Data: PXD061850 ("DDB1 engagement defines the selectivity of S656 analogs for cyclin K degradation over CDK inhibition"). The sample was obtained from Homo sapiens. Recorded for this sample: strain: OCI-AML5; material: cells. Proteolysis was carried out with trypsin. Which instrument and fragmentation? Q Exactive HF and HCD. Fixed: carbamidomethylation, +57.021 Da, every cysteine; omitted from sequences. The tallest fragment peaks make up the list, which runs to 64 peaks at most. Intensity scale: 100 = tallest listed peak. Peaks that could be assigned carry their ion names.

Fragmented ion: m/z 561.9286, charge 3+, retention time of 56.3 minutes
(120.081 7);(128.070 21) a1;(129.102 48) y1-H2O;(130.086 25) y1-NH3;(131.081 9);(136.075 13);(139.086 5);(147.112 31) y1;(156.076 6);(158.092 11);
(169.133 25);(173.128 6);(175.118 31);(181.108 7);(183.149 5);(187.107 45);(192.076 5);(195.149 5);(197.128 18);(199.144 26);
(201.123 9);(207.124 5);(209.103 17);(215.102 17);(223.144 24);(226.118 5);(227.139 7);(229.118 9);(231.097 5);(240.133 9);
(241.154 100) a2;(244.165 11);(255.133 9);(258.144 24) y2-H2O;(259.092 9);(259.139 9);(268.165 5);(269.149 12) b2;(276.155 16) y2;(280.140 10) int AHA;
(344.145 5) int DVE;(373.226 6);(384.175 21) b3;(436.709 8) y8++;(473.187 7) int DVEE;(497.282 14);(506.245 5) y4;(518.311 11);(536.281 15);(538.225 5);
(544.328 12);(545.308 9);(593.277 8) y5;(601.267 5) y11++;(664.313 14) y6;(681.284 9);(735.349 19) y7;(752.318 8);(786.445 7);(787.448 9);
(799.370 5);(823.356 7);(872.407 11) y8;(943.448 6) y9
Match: [Delta:H(2)C(2)]-ELDVEEAHAASTEEK
Confidence in the match: fairly high, 90%
Modified residues: an acetaldehyde adduct on the N-terminus | Error: +0.3 ppm | Matched intensity: 45% | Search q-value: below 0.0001 | Source protein: m7GpppX diphosphatase (DCPS, Q96C86) | Location: 14-28 | Precursor neutral mass: 1682.764 Da | Stretches of unproven order: E1-L2, T12-E13